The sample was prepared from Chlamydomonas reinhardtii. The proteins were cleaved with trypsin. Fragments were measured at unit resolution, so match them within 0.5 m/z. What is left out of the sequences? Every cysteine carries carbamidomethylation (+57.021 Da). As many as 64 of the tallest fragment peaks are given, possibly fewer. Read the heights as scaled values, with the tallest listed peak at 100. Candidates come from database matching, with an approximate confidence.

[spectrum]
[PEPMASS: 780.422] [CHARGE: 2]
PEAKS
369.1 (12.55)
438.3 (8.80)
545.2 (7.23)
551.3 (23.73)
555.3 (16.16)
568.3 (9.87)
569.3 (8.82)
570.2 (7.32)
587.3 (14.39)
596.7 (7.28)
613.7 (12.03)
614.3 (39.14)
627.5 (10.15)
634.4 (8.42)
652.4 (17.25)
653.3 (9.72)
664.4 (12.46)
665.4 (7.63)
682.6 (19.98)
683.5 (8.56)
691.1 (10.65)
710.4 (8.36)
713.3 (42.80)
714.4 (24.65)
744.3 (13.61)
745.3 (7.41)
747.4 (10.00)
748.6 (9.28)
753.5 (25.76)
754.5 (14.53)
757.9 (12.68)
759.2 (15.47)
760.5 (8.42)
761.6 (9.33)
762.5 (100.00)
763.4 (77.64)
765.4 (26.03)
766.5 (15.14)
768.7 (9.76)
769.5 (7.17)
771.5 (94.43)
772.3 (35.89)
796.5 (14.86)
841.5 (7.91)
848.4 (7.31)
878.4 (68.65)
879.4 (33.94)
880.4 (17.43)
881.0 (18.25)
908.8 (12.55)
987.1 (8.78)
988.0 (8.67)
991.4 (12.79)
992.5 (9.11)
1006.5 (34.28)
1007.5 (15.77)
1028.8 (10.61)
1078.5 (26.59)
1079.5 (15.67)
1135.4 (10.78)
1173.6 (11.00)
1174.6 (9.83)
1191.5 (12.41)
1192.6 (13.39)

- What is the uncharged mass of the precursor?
  The m/z less the proton mass (1.00728), all multiplied by 2, is 1558.829 Da.

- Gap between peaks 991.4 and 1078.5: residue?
  The residue matching the gap of 87.1 is serine (S), residue mass 87.0.

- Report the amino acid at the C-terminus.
  Lysine [K].

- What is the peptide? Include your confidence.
  #1 LAAILSLTPEQM[+15.9949]EK | 99%

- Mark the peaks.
  - 369.1: b4
- 551.3: y4
- 596.7: y10++
- 664.4: b7-H2O
- 682.6: b7
- 683.5: b7 M+1
- 765.4: b8-H2O
- 766.5: b8-H2O M+1
- 771.5: parent-H2O++
- 878.4: y7
- 879.4: y7 M+1
- 991.4: y8
- 992.5: y8 M+1
- 1078.5: y9
- 1079.5: y9 M+1
- 1173.6: y10-H2O
- 1174.6: y10-H2O M+1
- 1191.5: y10

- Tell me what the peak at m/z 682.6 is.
  m/z 682.6 = b7; the first 7 residues (LAAILSL), charge 1+.

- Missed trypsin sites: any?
  No missed cleavages.

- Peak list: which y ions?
  y4, y7, y8, y9 and y10.